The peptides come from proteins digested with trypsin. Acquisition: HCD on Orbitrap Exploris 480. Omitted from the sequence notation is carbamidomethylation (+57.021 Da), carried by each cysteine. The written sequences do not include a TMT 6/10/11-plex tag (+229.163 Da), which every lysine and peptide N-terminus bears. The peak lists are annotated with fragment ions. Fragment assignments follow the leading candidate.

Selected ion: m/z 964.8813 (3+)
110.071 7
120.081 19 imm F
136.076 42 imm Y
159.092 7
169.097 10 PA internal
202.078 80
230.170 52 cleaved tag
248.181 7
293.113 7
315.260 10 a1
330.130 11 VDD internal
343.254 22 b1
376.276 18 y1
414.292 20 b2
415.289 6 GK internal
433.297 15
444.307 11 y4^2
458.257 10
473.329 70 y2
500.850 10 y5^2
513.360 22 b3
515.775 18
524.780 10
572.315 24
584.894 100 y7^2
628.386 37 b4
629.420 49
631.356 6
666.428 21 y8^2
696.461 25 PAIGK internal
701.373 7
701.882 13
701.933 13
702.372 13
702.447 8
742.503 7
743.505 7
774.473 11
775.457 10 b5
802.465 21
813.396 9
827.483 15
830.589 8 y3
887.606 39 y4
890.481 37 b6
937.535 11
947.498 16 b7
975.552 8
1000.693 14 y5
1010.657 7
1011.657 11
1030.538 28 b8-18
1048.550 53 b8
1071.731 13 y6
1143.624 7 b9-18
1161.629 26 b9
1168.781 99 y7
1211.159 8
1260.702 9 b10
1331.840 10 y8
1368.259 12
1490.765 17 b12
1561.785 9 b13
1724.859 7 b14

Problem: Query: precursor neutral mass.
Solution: The expression (m/z − 1.00728) × 3 evaluates to 2891.622 Da.

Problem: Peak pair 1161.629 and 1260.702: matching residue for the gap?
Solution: A gap of 99.073 fits valine (V), residue mass 99.068.

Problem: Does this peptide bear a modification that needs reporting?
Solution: No, there is none to report.

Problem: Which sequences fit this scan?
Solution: IAVDFDGTIVDDAYPAIGKPK
P(correct): 0.99

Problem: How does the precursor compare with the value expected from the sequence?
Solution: m/z calculated: 964.8824. Resulting error: -1.1 ppm.

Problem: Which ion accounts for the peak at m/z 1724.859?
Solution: m/z 1724.859 is identified as b14, representing the first 14 residues (IAVDFDGTIVDDAY), charge 1+.

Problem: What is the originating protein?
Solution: Uncharacterized protein (EG352_01825, A0A1Z3VZJ0, Chryseobacterium indologenes), residues 7 to 27; the same sequence is also encoded elsewhere (other genes: 1).

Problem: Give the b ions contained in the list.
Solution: b1, b2, b3, b4, b5, b6, b7, b8, b9, b10, b12, b13 and b14.